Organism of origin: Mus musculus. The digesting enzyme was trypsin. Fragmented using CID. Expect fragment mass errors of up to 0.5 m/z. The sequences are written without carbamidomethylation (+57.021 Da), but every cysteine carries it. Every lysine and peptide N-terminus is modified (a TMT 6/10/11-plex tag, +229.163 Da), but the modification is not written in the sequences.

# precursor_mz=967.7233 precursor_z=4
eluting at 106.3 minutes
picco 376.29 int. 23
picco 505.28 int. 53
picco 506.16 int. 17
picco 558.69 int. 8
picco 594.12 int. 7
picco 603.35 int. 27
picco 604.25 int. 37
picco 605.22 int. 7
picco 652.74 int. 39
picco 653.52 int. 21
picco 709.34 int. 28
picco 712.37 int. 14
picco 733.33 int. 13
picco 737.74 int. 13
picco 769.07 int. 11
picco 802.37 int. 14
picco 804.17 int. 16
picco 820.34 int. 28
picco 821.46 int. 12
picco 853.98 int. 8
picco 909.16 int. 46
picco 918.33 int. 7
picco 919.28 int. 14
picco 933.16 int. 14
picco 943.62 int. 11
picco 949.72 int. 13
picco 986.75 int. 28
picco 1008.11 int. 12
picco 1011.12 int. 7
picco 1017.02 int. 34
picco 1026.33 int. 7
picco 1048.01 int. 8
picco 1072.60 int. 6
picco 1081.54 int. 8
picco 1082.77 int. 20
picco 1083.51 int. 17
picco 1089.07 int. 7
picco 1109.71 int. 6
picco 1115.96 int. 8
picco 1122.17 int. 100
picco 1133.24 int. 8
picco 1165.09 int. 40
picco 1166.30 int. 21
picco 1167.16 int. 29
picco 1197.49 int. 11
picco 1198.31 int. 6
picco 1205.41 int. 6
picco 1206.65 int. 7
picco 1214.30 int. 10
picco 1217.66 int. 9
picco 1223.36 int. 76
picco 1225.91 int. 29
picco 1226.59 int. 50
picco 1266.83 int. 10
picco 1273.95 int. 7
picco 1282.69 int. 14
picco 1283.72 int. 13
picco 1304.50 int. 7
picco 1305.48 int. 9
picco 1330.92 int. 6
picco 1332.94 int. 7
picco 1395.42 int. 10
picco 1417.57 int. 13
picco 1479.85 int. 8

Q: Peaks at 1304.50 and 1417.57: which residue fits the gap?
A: Observed difference: 113.07. Matching residue: leucine or isoleucine (L/I). Residue mass: 113.08.

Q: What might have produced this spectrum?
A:
1) ETGGTEGTGDAVLGENVSEEGLLSQECVSEVEK, probability 99%

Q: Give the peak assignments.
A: 376.29: y1, 505.28: y2, 506.16: y2 13C, 603.35: b11²⁺, 604.25: y3, 605.22: y3 13C, 652.74: b12²⁺, 712.37: y10²⁺, 733.33: y4, 769.07: y11²⁺, 802.37: y5-H2O or b15²⁺, 804.17: b6, 820.34: y5, 821.46: y5 13C, 853.98: y13²⁺, 909.16: b17²⁺, 918.33: y14²⁺, 919.28: y6, 943.62: b18-H2O²⁺, 1008.11: b19-H2O²⁺, 1017.02: b19²⁺, 1026.33: y16²⁺, 1072.60: b20-H2O²⁺, 1081.54: b20²⁺, 1133.24: y18²⁺, 1197.49: y19²⁺, 1205.41: b11, 1223.36: b23²⁺, 1225.91: y20²⁺, 1266.83: b24²⁺, 1282.69: y21²⁺, 1304.50: b12, 1330.92: b25²⁺, 1395.42: b26²⁺, 1417.57: b13

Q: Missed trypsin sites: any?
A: Missed sites: 0.

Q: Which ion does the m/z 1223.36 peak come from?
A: m/z 1223.36 is identified as b23²⁺, representing the first 23 residues (ETGGTEGTGDAVLGENVSEEGLL), charge 2+.

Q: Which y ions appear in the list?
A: y1, y2, y3, y4, y5, y6, y10, y11, y13, y14, y16, y18, y19, y20 and y21.

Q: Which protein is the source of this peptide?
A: A-kinase anchor protein 1, mitochondrial (Akap1, O08715), residues 187 to 219.